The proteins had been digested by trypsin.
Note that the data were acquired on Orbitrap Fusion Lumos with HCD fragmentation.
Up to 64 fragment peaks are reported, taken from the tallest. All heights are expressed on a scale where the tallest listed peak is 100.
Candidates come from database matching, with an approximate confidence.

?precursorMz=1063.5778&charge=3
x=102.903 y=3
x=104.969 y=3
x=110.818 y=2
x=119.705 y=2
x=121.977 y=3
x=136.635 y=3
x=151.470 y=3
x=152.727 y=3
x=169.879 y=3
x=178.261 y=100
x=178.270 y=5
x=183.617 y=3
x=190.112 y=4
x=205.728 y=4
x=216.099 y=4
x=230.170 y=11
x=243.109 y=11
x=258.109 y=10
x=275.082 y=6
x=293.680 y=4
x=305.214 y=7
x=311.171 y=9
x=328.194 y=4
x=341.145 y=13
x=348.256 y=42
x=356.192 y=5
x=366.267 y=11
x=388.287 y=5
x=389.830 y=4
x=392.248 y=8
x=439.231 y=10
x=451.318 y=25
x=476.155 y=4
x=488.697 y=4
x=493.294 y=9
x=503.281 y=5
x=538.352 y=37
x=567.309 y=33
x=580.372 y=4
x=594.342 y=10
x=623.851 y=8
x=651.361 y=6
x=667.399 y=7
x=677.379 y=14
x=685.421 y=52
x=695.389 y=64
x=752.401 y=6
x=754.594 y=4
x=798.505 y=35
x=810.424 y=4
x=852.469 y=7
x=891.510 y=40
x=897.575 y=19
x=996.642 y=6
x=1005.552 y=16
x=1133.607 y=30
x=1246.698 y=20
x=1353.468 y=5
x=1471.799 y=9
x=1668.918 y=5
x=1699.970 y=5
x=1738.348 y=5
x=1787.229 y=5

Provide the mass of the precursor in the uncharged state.
3187.712 Da, which is the difference m/z − 1.00728 multiplied by 3.

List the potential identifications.
1) (+304.21)-STTTPVNQIQETISNNC(+57.02)VVIFSK(+304.21), 99%

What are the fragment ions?
451.32 [y1] | 538.35 [y2] | 685.42 [y3] | 798.51 [y4] | 897.58 [y5] | 996.64 [y6] | 1471.80 [y10] | 392.25 [b1] | 493.29 [b2] | 594.34 [b3] | 695.39 [b4] | 891.51 [b6] | 1005.55 [b7] | 1133.61 [b8] | 1246.70 [b9] | 677.38 [b4-18] | 667.40 [a4] | 243.11 [NQ internal] | 258.11 [QE internal] | 275.08 [NC(+57.02) internal] | 311.17 [PVN internal] | 356.19 [NQI internal] | 439.23 [PVNQ internal] | 476.16 [SNNC(+57.02) internal] | 305.21 [tag ion]

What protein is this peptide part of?
Glutaredoxin-2, mitochondrial (Glrx2, Q923X4), residues 45 to 67.

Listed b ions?
b1, b2, b3, b4, b6, b7, b8 and b9.

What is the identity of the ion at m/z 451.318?
m/z 451.318 is identified as y1, representing the last residue (K), charge 1+.